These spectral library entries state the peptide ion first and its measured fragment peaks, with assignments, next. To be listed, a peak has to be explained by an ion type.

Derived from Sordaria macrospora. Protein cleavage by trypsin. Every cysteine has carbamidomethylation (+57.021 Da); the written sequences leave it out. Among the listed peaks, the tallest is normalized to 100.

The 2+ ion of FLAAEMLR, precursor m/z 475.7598
86.0969 34 Imm-L/I
115.0869 2 AA-CO internal
120.0809 69 Imm-F
143.0819 2 AA internal
157.1339 3 LA-CO internal
175.1193 10 y1
185.1283 2 LA internal
233.1648 68 a2
261.1598 22 b2
272.1246 3 AAE internal
288.2029 2 y2
332.1951 3 b3
403.1649 2 AAEM internal
419.2448 8 y3
548.2876 10 y4
619.3230 24 y5
690.3612 100 y6
803.4425 9 y7
Certainty: 99%

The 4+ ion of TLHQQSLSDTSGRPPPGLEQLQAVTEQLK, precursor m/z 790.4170
240.0972 15 EQ-H2O internal
242.1497 14 QL internal
258.1076 9 EQ internal
260.1975 8 y2
266.1241 5 HQ internal
349.1866 4 PPPG internal
352.1980 21 b3
359.1545 10 TEQ internal
371.2304 4 y3-NH3
388.2561 11 y3
449.7488 8 y8-H2O++
480.2574 13 b4
499.2852 4 y4-H2O
517.2990 16 y4
591.3131 15 PPPGLE internal
608.3226 14 b5
618.3448 59 y5
695.3467 6 b6
717.4127 67 y6
788.4485 100 y7
808.4342 8 b7
895.4570 4 b8
898.4926 9 y8-H2O
899.4805 42 y8-NH3
916.5050 54 y8
992.5041 7 b19-H2O++
1001.5051 3 b19++
1010.4906 10 b9
1029.5963 29 y9
1057.0122 3 b20-NH3++
1111.5251 7 b10
1140.6211 3 y10-NH3
1394.6689 3 b13-NH3
1411.6919 73 b13
1759.8657 37 b17
1872.9540 60 b18
2002.0024 49 b19
2130.0581 54 b20
Certainty: 99%

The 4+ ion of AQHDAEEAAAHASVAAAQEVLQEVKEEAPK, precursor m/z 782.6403
244.1653 88 y2
253.0936 21 HD internal
258.1086 24 QE internal
315.2023 32 y3
319.1522 13 b3-H2O
329.1439 8 AQE internal
330.1298 8 AEE internal
337.1605 27 b3
341.2177 10 VLQ internal
357.1757 9 QEV internal
444.2446 19 y4
452.1870 25 b4
458.2268 14 KEEA internal
523.2260 8 b5
573.2864 21 y5
585.8186 11 y10++
652.2689 12 b6
701.3778 30 y6
800.4463 29 y7
852.3479 13 b8
865.4043 16 b18++
923.3843 28 b9
929.4880 45 y8
994.4232 63 b10
1039.5374 11 y9-H2O
1040.5229 38 y9-NH3
1057.5508 85 y9
1131.4875 31 b11
1170.6360 100 y10
1202.5121 23 b12
1269.7000 34 y11
1289.5476 20 b13
1370.6104 31 b14-H2O
1388.6152 10 b14
1398.7300 16 y12
1459.6571 60 b15
1530.6873 93 b16
1597.8347 12 y14
1668.8586 20 y15
1739.9078 21 y16
1858.8468 69 b19
1926.0039 50 y18
1957.8866 19 b20
1997.0560 47 y19
3127.5317 68 precursor
Certainty: 99%